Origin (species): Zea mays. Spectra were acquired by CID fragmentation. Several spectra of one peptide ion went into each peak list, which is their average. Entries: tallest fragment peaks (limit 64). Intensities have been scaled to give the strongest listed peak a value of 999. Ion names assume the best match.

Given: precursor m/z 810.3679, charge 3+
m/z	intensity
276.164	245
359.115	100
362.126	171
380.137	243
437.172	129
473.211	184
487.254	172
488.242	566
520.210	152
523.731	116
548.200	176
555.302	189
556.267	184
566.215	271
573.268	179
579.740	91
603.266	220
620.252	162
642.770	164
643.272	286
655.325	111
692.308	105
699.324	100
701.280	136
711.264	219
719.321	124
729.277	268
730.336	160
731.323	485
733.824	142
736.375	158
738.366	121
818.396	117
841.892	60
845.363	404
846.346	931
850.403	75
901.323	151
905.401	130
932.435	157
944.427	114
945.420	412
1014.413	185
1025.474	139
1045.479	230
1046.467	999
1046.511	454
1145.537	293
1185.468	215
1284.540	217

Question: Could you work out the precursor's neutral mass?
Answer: In daltons, 2428.082, from (m/z − 1.00728) × 3.

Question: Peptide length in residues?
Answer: Residues: 21.

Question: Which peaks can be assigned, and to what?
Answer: 276.16 = y(2), 359.12 = internal DQD, 362.13 = b(3)-H2O, 380.14 = b(3), 437.17 = internal SYW, 473.21 = y(8)++, 488.24 = y(4), 523.73 = y(9)++, 548.20 = b(4)-H2O, 566.22 = b(4), 573.27 = y(10)++, 603.27 = y(5), 699.32 = y(13)-H2O++, 701.28 = a(5), 711.26 = b(5)-H2O, 729.28 = b(5), 731.32 = y(6), 841.89 = y(16)-H2O++, 846.35 = y(7), 901.32 = b(7), 932.44 = y(17)++, 945.42 = y(8), 1014.41 = b(8), 1025.47 = y(18)++, 1046.47 = y(9), 1145.54 = y(10), 1185.47 = b(10), 1284.54 = b(11)

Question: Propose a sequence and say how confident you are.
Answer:
- ESYWYN(deam)GIGNVVTVDQDPN(deam)TR [0.98]

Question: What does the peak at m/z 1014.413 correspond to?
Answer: m/z 1014.413 represents b(8), namely the first 8 residues (ESYWYNGI), charge 1+.

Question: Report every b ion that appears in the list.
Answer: b3, b4, b5, b7, b8, b10 and b11.